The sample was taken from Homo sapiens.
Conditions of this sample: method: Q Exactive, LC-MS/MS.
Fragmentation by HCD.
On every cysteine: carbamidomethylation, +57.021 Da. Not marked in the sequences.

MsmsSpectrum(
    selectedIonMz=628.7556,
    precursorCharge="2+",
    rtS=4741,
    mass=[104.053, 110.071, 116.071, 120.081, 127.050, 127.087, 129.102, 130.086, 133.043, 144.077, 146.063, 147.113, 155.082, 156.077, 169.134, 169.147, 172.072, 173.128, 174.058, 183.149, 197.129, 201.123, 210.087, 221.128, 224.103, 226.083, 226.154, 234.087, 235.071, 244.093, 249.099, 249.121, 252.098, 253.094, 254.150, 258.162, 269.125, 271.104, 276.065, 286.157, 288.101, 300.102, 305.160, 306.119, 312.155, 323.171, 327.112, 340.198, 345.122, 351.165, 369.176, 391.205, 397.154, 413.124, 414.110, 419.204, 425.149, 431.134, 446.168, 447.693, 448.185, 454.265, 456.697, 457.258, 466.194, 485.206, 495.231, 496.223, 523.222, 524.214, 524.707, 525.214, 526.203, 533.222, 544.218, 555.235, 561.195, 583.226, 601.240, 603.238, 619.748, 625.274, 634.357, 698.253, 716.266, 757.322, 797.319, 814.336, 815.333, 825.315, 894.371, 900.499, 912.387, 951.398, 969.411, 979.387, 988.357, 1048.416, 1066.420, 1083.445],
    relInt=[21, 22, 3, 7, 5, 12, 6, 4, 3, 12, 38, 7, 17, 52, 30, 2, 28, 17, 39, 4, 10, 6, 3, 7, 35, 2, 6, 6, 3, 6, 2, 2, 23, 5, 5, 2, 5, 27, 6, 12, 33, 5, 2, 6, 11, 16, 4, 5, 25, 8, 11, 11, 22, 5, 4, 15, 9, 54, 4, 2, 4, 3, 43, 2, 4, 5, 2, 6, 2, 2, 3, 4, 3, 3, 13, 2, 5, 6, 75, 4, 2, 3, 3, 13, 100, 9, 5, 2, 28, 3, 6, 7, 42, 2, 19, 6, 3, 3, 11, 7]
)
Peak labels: 104.05 -> M immonium, 110.07 -> H immonium, 127.09 -> internal GP-CO, 133.04 -> C(cam) immonium, 144.08 -> internal NG-CO, 146.06 -> a1, 155.08 -> internal GP, 156.08 -> y1, 169.13 -> internal PV-CO, 172.07 -> internal NG, 174.06 -> b1, 197.13 -> internal PV, 253.09 -> y2-H2O, 254.15 -> internal GPV, 269.13 -> internal NGP, 271.10 -> y2, 276.07 -> internal CD, 288.10 -> b2, 312.16 -> internal PVD, 327.11 -> b3-H2O, 345.12 -> b3, 369.18 -> internal GPVD, 413.12 -> y3-H2O, 425.15 -> b4-NH3, 431.13 -> y3, 446.17 -> internal DGLC, 447.69 -> y8-H2O++, 456.70 -> y8++, 485.21 -> y9++, 524.21 -> b5-NH3, 526.20 -> y4-H2O, 533.22 -> y10-H2O++, 544.22 -> y4, 583.23 -> y5-H2O, 601.24 -> y5, 619.75 -> prec-H2O++, 698.25 -> y6-H2O, 716.27 -> y6, 797.32 -> y7-H2O, 815.33 -> y7, 894.37 -> y8-H2O, 912.39 -> y8, 951.40 -> y9-H2O, 969.41 -> y9, 1066.42 -> y10-NH3, 1083.45 -> y10
Sequence: (ac)-MNGPVDGLCDH (prob. 0.99)
Monoisotopic mass: 1255.4962 Da
Precursor mass error: +0.4 ppm
Explained intensity: 72%
Observed mass: 1255.497 Da